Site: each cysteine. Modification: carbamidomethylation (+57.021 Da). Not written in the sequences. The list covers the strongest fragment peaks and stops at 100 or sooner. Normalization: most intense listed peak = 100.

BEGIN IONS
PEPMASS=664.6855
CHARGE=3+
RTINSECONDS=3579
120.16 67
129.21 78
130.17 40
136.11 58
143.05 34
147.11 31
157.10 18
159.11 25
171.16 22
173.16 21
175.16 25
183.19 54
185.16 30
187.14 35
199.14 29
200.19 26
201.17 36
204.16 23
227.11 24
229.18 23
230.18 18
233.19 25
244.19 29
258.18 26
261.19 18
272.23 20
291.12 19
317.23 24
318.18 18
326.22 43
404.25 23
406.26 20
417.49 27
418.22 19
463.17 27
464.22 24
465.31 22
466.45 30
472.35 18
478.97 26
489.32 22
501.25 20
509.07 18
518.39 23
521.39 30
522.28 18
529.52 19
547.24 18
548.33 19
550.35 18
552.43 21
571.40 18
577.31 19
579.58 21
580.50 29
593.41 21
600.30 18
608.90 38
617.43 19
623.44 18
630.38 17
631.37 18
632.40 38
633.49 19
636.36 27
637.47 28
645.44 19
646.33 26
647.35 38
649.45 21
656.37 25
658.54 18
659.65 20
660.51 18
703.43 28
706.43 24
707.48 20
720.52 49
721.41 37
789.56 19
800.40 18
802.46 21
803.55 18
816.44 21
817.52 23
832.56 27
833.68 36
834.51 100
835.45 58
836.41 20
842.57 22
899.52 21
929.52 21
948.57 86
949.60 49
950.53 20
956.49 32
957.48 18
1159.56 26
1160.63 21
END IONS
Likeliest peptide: LGYKDEQPIDIAQGFIGK
Match confidence: confident
Chemical formula: C91H142N22O28; Calculated monoisotopic mass: 1991.0364 Da; Cleavages seen: 12 of 17; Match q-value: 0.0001; From protein: DUF885 domain-containing protein (A0A913XIH7); Location: 238-255; Organism: Exaiptasia diaphana; Order taken from the database: L1-G2, Y3-D5, P8-I9, G14-F15
Assigned peaks: b7 = 834.51, y9 = 948.57, y1-H2O = 129.21, Imm-F = 120.16, Imm-Y = 136.11, b7 isotope = 835.45, y9 isotope = 949.60, y7 = 720.52, y6-NH3 = 632.40, y8 = 833.68, y1 = 147.11, y5 = 521.39, y7-NH3 = 703.43, b10 = 1159.56, b6 = 706.43, y3 = 317.23, y2 = 204.16, b2 = 171.16, y6 = 649.45, b10 isotope = 1160.63, b7-H2O = 816.44, y6-NH3 isotope = 633.49, b5 = 577.31

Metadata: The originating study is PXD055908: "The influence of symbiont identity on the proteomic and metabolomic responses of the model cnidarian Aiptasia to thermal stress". Taxonomy: Exaiptasia diaphana. Experimental condition: material: host tissue fraction (symbionts removed). Cleaved with trypsin. Data were collected with HCD fragmentation on Orbitrap Fusion Lumos. Fragment masses are of low resolution, good to about 0.5 m/z.